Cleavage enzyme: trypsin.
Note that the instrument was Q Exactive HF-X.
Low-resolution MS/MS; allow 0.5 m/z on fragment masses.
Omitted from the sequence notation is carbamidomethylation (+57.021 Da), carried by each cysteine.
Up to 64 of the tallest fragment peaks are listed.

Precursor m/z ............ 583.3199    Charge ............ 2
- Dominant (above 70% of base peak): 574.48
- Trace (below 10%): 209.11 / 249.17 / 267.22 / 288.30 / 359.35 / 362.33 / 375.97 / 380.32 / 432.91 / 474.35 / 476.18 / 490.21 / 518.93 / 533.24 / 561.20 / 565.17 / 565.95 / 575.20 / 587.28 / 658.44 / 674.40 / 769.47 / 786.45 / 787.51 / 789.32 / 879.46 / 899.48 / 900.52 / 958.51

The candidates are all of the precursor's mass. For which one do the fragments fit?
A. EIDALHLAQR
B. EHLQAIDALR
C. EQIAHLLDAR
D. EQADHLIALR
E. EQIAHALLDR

B - EHLQAIDALR. b and y ions matched: 1 for A, 10 for B, 4 for C, 3 for D and 3 for E.

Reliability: near certain, 99%
Annotated peaks:
m/z 249.17: b2-H2O
m/z 288.30: y2
m/z 359.35: y3
m/z 474.35: y4
m/z 490.21: b4-H2O
m/z 561.20: b5-H2O
m/z 574.48: precursor-H2O 2+
m/z 658.44: y6
m/z 786.45: y7
m/z 787.51: y7 iso1
m/z 899.48: y8
m/z 900.52: y8 iso1